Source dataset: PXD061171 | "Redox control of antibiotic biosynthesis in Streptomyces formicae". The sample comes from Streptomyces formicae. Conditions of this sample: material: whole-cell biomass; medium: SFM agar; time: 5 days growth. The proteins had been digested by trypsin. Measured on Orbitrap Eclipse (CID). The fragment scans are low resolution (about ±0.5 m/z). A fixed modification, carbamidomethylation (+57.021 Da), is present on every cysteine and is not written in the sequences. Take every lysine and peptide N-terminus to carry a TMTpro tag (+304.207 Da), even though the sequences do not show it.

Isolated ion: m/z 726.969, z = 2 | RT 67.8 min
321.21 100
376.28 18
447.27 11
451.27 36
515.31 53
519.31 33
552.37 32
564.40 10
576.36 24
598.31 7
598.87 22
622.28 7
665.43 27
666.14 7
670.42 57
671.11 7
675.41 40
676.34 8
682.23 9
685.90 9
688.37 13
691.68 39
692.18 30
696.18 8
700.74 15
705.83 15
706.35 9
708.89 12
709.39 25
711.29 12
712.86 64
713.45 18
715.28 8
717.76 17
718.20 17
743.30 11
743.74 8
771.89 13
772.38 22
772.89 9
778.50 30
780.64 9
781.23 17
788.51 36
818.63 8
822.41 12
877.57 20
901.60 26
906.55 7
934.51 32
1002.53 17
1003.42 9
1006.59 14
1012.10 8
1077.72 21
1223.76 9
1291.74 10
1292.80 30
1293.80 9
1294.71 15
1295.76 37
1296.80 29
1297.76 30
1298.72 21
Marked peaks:
* 451.27 = y1 +K
* 552.37 = y2 +T
* 665.43 = y3 +I
* 778.50 = y4 +I
* 877.57 = y5 +V
* 1006.59 = y6 +E
* 1077.72 = y7 +A
* 376.28 = b1 +A
* 447.27 = b2 +A
* 576.36 = b3 +E
* 675.41 = b4 +V
* 788.51 = b5 +I
* 901.60 = b6 +I
* 1002.53 = b7 +T
* 718.20 = precursor-H2O²⁺
* 676.34 = b4+i
* 1003.42 = b7+i
Top hit: AAEVIITK
Match probability: 99%
Next best: none
Backbone bonds with an ion: 7 of 7
Neutral mass: 1451.923 Da
Order not fixed by the main ion series: none